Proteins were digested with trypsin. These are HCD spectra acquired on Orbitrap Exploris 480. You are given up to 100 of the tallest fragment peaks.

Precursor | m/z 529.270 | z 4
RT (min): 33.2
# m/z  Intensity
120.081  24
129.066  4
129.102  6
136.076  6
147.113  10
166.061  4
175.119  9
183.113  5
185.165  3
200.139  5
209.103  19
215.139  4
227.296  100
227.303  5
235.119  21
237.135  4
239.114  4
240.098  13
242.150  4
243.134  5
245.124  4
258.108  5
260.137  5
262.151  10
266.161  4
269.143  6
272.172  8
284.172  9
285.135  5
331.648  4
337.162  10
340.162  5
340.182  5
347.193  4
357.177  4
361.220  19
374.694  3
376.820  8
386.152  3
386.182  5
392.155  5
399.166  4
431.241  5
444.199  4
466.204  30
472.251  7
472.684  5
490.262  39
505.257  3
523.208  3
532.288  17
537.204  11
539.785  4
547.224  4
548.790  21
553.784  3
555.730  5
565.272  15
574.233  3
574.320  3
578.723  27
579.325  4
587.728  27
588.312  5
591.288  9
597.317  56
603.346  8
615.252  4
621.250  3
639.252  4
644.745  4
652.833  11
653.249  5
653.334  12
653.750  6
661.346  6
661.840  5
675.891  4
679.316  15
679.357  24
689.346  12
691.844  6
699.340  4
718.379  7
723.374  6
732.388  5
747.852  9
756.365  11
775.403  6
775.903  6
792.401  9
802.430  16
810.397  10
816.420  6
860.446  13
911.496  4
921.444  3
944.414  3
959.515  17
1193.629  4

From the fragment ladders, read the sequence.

The precursor sits at m/z 529.270 with charge 4+, so the neutral mass is 2113.051 Da.

For the y series, read from the C-terminus and start from water plus a proton (19.018):
y1 175.119: +156.101 = R
y2 262.151: +87.032 = S
y3 361.220: +99.069 = V
y4 490.262: +129.042 = E
y5 603.346: +113.084 = L/I
y6 732.388: +129.042 = E
y7 860.446: +128.058 = Q
y8 959.515: +99.069 = V
y10 1193.629: +234.114 = tentatively A + Y, or F + S, or H + P, order unknown
What remains between the final y ion and the whole peptide (MH+)? 920.43 = an unresolved gap

b ladder from the N-terminus, baseline proton = 1.007:
b2 209.103: +208.096 = tentatively A + H, order unknown
b3 337.162: +128.059 = Q
b4 466.204: +129.042 = E
b5 565.272: +99.068 = V
b6 679.316: +114.044 = N
b7 792.401: +113.085 = L/I
b8 921.444: +129.043 = E

Combined: (208.096 Da)QEVNLE(234.114 Da)VQELEVSR. These steps give only the mass of each gap. L stands for leucine or isoleucine, which have the same mass.

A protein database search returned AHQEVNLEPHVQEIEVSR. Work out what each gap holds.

The gap of 208.096 is AH, calculated 208.096.
The gap of 234.114 is PH, calculated 234.112.
Total: 2113.055 Da calculated, 2113.051 Da from the precursor.

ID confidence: very strong
Fragment assignments:
mz,ion
175.12,y1
209.10,b2
215.14,int(LE-CO)
235.12,int(PH)
237.14,int(HV)
240.10,int(QE-H2O)
243.13,int(LE)
245.12,y2-NH3
258.11,int(QE)
262.15,y2
331.65,b6-NH3++
337.16,b3
340.16,b6++
357.18,int(QEV)
361.22,y3
466.20,b4
472.25,y4-H2O
490.26,y4
539.79,y9-H2O++
548.79,y9++
565.27,b5
588.31,y10-H2O++
591.29,int(PHVQE)
597.32,y10++
603.35,y5
652.83,y11-H2O++
653.33,y11-H2O++ isotope
661.84,y11++
679.32,b6
691.84,b12++
718.38,y12++
732.39,y6
747.85,b13-NH3++
756.37,b13++
775.40,y13++
775.90,y13++ isotope
792.40,b7
816.42,y14-NH3++
860.45,y7
921.44,b8
959.52,y8
1193.63,y10